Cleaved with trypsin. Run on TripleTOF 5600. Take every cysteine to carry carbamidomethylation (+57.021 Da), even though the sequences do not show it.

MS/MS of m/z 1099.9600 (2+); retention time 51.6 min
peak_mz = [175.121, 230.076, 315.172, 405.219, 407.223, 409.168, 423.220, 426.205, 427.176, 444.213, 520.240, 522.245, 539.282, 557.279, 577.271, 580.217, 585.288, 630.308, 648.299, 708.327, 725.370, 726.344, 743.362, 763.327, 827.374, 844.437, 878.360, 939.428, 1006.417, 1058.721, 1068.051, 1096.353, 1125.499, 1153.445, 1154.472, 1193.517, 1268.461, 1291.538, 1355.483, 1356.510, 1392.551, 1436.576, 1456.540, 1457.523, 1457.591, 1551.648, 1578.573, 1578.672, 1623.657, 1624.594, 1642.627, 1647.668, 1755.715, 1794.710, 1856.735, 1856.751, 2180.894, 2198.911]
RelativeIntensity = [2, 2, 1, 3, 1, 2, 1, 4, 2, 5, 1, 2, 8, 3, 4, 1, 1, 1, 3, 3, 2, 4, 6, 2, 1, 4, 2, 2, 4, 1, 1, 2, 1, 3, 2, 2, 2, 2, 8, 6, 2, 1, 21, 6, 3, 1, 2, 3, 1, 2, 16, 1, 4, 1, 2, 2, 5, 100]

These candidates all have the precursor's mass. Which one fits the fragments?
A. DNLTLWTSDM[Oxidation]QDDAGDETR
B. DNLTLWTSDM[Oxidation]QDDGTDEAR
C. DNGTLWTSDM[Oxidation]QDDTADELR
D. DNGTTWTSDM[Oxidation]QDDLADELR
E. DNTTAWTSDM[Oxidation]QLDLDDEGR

Selected: A, DNLTLWTSDM[Oxidation]QDDAGDETR.

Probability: 99%
Peak identities: [(175.121, "y1"), (230.076, "b2"), (315.172, "a3"), (426.205, "b4-18"), (427.176, "b4-17"), (444.213, "b4"), (520.240, "y4"), (539.282, "b5-18"), (648.299, "y6"), (725.370, "b6-18"), (726.344, "b6-17"), (743.362, "b6"), (763.327, "y7"), (878.360, "y8"), (1006.417, "y9"), (1153.445, "y10"), (1193.517, "b10"), (1268.461, "y11"), (1355.483, "y12"), (1392.551, "y13-64"), (1436.576, "b12"), (1456.540, "y13"), (1551.648, "b13"), (1624.594, "y14-18"), (1642.627, "y14"), (1755.715, "y15"), (1794.710, "b16"), (1856.751, "y16"), (2198.911, "parent")]